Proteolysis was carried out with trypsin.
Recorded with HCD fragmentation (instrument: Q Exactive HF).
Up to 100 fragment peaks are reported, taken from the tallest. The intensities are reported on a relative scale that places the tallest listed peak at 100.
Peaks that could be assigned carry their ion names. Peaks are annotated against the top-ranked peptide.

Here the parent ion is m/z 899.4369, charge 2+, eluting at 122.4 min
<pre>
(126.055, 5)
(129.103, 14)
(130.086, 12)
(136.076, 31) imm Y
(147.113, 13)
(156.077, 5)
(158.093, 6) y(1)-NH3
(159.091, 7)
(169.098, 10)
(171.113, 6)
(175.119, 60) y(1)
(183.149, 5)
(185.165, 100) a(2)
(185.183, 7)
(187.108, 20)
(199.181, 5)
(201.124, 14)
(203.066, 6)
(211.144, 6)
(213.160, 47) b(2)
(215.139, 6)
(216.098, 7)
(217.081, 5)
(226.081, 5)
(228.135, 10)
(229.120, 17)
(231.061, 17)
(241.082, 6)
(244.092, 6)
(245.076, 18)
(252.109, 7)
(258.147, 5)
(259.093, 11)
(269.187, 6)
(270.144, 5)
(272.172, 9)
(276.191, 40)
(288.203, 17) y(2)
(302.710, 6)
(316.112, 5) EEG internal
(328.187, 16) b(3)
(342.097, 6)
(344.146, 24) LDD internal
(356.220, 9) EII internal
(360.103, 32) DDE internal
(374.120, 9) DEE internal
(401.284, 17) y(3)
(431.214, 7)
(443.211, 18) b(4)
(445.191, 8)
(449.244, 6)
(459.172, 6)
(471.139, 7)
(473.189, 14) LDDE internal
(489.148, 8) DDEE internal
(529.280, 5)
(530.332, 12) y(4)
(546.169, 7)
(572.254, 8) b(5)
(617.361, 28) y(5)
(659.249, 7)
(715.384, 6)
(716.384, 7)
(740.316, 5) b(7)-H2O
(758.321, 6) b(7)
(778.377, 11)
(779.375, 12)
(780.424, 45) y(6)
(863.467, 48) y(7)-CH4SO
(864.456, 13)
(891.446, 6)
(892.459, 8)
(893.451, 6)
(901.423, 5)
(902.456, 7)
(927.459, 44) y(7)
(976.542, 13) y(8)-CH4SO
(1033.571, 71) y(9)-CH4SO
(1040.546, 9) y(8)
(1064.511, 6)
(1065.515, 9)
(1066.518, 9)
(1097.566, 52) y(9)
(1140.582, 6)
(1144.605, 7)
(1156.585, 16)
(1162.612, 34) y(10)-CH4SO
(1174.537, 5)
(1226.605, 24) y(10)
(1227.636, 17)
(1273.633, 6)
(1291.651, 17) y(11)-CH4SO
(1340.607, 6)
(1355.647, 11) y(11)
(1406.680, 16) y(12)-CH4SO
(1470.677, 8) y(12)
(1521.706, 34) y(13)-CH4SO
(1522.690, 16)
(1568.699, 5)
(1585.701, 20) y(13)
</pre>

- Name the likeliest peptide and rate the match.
  VLDDEEGIM(+15.99)YSEIIR
Probability correct: 0.99
Other possibilities: none in contention

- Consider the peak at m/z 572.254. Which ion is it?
  Identity of m/z 572.254: b(5) - the first 5 residues (VLDDE), charge 1+.